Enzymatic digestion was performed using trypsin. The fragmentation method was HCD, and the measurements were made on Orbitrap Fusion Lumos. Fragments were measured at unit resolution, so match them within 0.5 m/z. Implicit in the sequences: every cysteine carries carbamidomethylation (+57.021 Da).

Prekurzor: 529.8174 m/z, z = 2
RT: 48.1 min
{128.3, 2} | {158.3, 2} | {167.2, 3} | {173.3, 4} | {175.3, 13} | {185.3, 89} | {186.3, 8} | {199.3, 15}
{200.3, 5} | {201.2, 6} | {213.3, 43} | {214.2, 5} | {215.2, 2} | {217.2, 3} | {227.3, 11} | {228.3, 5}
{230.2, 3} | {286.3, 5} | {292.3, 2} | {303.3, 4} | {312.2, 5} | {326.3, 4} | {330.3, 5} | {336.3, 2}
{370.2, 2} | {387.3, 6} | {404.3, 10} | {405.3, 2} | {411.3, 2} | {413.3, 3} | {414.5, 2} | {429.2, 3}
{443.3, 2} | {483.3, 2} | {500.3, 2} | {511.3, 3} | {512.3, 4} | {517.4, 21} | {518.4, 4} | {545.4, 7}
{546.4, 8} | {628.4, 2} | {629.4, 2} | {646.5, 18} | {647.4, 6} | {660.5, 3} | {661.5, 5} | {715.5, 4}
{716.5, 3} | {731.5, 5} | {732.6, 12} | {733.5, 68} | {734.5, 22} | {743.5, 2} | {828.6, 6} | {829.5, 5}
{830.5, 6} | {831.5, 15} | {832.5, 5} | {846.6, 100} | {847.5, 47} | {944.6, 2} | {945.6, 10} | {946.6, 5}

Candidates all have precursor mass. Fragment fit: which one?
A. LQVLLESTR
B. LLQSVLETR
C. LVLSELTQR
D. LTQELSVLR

Option C. Matches (b and y ions) = 3 for A, 6 for B, 11 for C and 5 for D.

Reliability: 0.99
Marked peaks:
158.3 y1-NH3
175.3 y1
185.3 a2
213.3 b2
286.3 y2-NH3
303.3 y2
326.3 b3
387.3 y3-NH3
404.3 y3
405.3 y3+i
413.3 b4
500.3 y4-NH3
517.4 y4
518.4 y4+i
628.4 y5-H2O
629.4 y5-NH3
646.5 y5
647.4 y5+i
715.5 y6-H2O
733.5 y6
734.5 y6+i
828.6 y7-H2O
846.6 y7
847.5 y7+i
945.6 y8
946.6 y8+i